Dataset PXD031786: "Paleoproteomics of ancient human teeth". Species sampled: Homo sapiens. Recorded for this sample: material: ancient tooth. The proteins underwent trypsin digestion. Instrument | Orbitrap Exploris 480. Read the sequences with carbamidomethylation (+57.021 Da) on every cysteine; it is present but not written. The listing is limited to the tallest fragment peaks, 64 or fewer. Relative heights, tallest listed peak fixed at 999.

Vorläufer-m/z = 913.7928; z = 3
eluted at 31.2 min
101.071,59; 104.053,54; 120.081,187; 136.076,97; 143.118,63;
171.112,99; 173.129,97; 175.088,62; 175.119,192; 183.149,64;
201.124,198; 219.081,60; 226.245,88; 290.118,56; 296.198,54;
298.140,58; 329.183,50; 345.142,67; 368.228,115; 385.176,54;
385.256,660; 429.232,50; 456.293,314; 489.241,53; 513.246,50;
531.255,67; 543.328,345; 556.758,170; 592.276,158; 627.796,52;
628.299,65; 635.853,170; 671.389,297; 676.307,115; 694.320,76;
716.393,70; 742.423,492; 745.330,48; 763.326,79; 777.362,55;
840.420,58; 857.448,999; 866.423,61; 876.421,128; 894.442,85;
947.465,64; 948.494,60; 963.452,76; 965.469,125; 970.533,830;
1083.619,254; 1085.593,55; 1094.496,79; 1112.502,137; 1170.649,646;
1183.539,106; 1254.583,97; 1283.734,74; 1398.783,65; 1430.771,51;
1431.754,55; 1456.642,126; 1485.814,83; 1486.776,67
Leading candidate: VAGTW(+15.99)YSLAM(+15.99)AASDISLLDAQSAPLR (90%)
Modified residues: oxidation on W5 and oxidation on M10
Calculated monoisotopic mass: 2738.3585 Da
Precursor error: -0.7 ppm
Matched intensity: 78%
Bonds covered: 20 of 25
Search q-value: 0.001
From protein: Beta-lactoglobulin (LGB, P02754)
Location: 31-56
Precursor neutral mass: 2738.357 Da
Explained peaks: y1 = 175.12, y3 = 385.26, y4 = 456.29, y5 = 543.33, y6 = 671.39, y7 = 742.42, y8 = 857.45, y8++ = 429.23, y9 = 970.53, y10 = 1083.62, y11 = 1170.65, y12 = 1283.73, b2 = 171.11, b4 = 329.18, b5 = 531.26, b6 = 694.32, b8 = 894.44, b9 = 965.47, b10 = 1112.50, b11 = 1183.54, b12 = 1254.58, b14 = 1456.64, y3-NH3 = 368.23, y8-NH3 = 840.42, b5-H2O = 513.25, b6-H2O = 676.31, b8-H2O = 876.42, b9-H2O = 947.47, b10-H2O = 1094.50, a2 = 143.12, int SL-CO = 173.13, int SL = 201.12, int AM(+15.99) = 219.08, int AM(+15.99)A = 290.12, int AASD = 345.14, Q immonium = 101.07, M immonium = 104.05, Y immonium = 136.08